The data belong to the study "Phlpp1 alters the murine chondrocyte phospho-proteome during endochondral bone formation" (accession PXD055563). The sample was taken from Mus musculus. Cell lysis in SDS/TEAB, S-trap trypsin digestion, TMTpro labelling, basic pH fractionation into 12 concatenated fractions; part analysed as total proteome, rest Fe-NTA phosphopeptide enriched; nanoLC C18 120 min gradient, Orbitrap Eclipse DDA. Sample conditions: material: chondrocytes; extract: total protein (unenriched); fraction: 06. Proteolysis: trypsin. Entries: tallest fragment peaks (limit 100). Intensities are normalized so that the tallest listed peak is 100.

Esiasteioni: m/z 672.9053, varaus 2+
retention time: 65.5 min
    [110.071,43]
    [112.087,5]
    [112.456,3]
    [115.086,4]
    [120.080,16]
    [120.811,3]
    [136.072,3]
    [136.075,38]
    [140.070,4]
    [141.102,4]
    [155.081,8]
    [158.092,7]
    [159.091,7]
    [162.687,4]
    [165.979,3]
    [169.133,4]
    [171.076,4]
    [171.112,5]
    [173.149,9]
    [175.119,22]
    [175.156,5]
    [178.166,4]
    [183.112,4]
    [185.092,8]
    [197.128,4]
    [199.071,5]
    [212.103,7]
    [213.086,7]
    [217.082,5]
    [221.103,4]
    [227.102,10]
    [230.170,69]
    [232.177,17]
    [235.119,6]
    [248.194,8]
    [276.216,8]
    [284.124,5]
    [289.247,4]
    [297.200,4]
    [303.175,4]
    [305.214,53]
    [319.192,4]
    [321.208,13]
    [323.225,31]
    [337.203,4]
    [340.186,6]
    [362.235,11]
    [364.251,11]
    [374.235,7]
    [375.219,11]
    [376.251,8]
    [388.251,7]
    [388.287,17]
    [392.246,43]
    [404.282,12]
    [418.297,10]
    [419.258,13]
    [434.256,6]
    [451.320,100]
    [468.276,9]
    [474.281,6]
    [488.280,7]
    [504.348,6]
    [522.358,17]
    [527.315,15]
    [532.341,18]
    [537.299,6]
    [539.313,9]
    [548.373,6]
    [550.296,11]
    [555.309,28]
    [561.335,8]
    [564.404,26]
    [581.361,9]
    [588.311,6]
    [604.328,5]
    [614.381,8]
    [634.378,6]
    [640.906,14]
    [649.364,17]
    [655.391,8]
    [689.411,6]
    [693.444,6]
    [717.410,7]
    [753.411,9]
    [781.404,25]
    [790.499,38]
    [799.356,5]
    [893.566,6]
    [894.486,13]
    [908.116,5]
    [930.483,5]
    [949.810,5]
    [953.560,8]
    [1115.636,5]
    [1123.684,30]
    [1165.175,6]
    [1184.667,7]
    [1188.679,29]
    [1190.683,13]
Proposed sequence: RAGRNPELK[TMTpro]
Reliability: tentative, 55%
Close rivals: none of these (tentative, 45%)
Neutral mass: 1343.796 Da
Fragment ions:
y1	451.32
intact tag	305.21
y4	790.50
b5	555.31
y2	564.40
b7	781.40
a5	527.32
b8	894.49
a7	753.41
internal-PEL	340.19
b5-H2O	537.30
y3	693.44
R-NH3 immonium	112.09